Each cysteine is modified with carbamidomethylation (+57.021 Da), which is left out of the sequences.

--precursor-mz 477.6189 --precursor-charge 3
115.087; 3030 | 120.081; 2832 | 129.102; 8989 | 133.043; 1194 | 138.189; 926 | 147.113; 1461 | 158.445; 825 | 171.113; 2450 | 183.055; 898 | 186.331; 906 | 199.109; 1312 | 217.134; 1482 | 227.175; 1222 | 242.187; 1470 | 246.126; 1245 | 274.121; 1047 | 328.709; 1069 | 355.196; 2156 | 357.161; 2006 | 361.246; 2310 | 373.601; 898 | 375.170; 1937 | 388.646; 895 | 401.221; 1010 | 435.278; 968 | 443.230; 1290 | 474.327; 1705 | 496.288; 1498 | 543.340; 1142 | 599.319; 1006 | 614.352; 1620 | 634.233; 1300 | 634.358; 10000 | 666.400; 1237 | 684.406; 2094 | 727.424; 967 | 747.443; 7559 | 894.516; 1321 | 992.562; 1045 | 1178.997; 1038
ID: IKPTPFLCLTLK
Estimated confidence: 0.99
Monoisotopic mass: 1429.8367 Da
Cleavages seen: 8 of 11
Protein match: Pre-mRNA-splicing factor 38A (PRPF38A, Q8NAV1)
Species: Homo sapiens
Observed mass: 1429.835 Da
Specificity: one end was not made by the enzyme
Residues whose order the peaks leave open: I1-K2, P3-T4, T10-L11
Identified fragments: 120.081 = imm(F); 129.102 = y1-H2O; 133.043 = imm(C(cam)); 147.113 = y1; 171.113 = int(PT-CO); 199.109 = int(PT); 242.187 = b2; 246.126 = int(LC-CO); 274.121 = int(LC); 357.161 = int(CLT-H2O); 361.246 = y3; 375.170 = int(CLT); 443.230 = int(PTPF); 474.327 = y4; 496.288 = y8^2; 634.358 = y5; 666.400 = b6-H2O; 684.406 = b6; 747.443 = y6; 894.516 = y7

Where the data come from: Material from Homo sapiens was analysed. Conditions of this sample: material: cell lysate affinity pull-down. Protease used: trypsin. The fragmentation method was HCD, and the measurements were made on Q Exactive Plus.